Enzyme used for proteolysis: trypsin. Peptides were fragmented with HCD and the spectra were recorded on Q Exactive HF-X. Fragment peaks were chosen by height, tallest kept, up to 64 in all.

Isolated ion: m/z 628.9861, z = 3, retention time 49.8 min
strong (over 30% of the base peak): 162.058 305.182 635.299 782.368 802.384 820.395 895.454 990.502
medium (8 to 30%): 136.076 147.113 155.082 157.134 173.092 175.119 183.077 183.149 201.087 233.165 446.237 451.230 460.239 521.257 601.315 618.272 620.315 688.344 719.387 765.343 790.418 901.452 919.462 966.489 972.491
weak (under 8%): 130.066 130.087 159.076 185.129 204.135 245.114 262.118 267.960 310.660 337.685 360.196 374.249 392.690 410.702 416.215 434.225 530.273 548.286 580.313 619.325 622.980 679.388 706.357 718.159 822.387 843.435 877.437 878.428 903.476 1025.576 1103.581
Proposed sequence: EAPIHASNVAIFNSETGK 99%
Elemental formula: C82H129N23O28
Calculated mass: 1883.9377 Da
Precursor error: -0.7 ppm
Backbone bonds with an ion: 14 of 17
Residues the ladder does not order: E1-A2, P3-H5
Fragment assignments: 147.113 = y1 | 204.135 = y2 | 305.182 = y3 | 434.225 = y4 | 521.257 = y5 | 635.299 = y6 | 782.368 = y7 | 895.454 = y8 | 966.489 = y9 | 201.087 = b2 | 548.286 = b5 | 619.325 = b6 | 706.357 = b7 | 820.395 = b8 | 410.702 = b8++ | 919.462 = b9 | 460.239 = b9++ | 990.502 = b10 | 1103.581 = b11 | 130.087 = y1-NH3 | 416.215 = y4-H2O | 618.272 = y6-NH3 | 765.343 = y7-NH3 | 877.437 = y8-H2O | 878.428 = y8-NH3 | 183.077 = b2-H2O | 530.273 = b5-H2O | 601.315 = b6-H2O | 688.344 = b7-H2O | 802.384 = b8-H2O | 901.452 = b9-H2O | 451.230 = b9-H2O++ | 972.491 = b10-H2O | 173.092 = a2 | 622.980 = prec-H2O+++ | 157.134 = int AI-CO | 159.076 = int AS | 185.129 = int AI | 262.118 = int FN | 446.237 = int AIFN | 620.315 = int PIHASN